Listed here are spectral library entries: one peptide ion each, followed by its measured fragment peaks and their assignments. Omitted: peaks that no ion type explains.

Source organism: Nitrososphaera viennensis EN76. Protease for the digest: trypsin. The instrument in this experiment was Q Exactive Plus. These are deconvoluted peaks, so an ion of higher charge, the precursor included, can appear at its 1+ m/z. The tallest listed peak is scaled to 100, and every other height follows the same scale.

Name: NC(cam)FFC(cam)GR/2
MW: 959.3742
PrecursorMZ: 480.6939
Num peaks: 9
87.0558 26 a1
120.0810 76 Imm-F
133.0430 16 Imm-C(cam)
175.1187 25 y1
232.1407 55 y2
275.0799 26 b2
392.1724 32 y3
539.2393 100 y4
686.3058 92 y5
Posterior probability: 99%